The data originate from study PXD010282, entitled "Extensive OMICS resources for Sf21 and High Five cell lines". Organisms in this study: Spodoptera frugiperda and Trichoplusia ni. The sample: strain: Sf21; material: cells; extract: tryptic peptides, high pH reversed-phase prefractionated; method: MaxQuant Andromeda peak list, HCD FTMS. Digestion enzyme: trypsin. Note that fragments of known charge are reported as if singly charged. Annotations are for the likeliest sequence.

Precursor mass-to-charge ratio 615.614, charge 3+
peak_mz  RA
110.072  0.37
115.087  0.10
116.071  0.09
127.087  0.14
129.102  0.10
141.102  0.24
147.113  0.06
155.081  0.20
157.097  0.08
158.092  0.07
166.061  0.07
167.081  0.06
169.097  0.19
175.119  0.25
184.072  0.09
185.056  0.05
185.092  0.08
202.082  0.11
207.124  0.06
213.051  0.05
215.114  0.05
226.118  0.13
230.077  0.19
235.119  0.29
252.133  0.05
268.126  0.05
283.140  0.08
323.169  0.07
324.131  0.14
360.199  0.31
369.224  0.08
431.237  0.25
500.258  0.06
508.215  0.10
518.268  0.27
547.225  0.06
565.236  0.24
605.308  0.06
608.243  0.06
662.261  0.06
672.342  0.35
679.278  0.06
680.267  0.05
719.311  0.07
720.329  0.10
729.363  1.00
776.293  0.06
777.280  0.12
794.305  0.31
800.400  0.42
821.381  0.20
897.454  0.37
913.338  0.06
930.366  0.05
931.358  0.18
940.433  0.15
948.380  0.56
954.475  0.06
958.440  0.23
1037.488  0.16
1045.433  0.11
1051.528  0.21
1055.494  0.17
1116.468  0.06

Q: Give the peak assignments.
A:
| m/z | ion |
|---|---|
| 175.119 | y1 +R |
| 360.199 | y4 +GAG |
| 431.237 | y5 +A |
| 518.268 | y6 +S |
| 672.342 | y8 +GP |
| 729.363 | y9 +G |
| 800.400 | y10 +A |
| 897.454 | y11 +P |
| 954.475 | y12 +G |
| 1051.528 | y13 +P |
| 230.077 | b2 +ND |
| 608.243 | b6 |
| 679.278 | b7 +A |
| 794.305 | b8 +D |
| 948.380 | b10 +PG |
| 1045.433 | b11 +P |
| 1116.468 | b12 +A |
| 158.092 | y1-NH3 |
| 215.114 | y2-NH3 |
| 500.258 | y6-H2O |
| 213.051 | b2-NH3 |
| 776.293 | b8-H2O |
| 777.280 | b8-NH3 |
| 930.366 | b10-H2O |
| 931.358 | b10-NH3 |
| 202.082 | a2 |
| 127.087 | int GP-CO |
| 141.102 | int PA-CO |
| 155.081 | int GP |
| 157.097 | int PS-CO |
| 167.081 | int PS-H2O |
| 169.097 | int PA |
| 185.092 | int PS |
| 226.118 | int GPA |
| 252.133 | int PGP |
| 283.140 | int GPAG |
| 323.169 | int PGPA |
| 324.131 | int HAD |
| 508.215 | int PSHAD |
| 110.072 | imm H |

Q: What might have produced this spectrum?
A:
  NDGPSHADPGPAGGPSAGAGR: 0.99

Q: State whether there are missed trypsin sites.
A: Missed sites: 0.